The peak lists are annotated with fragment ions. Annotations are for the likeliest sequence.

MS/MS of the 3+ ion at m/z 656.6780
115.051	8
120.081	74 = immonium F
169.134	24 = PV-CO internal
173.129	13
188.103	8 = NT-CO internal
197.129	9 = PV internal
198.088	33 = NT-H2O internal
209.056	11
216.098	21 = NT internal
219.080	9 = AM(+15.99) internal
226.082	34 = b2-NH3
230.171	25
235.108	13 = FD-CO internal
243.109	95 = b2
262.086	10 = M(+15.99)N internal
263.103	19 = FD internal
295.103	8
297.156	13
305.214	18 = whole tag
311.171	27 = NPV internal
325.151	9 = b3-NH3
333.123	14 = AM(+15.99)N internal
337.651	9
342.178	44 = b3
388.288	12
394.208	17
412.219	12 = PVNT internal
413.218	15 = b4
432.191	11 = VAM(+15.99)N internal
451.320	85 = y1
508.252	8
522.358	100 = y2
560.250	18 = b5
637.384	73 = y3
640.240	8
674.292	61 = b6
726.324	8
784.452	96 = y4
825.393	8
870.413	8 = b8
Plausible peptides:
1. NQVAM(+15.99)NPVNTVFDAK(+304.21), probability 99%
Mods: oxidation on M5 and a TMTpro tag on K15; Mass error: +0.7 ppm; Matched intensity: 86%; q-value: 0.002

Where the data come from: This sample is of Arabidopsis thaliana origin. The sample: material: seedlings; medium: MS solid medium. Cleavage enzyme: trypsin. Precursors were fragmented using HCD; instrument: Q Exactive HF.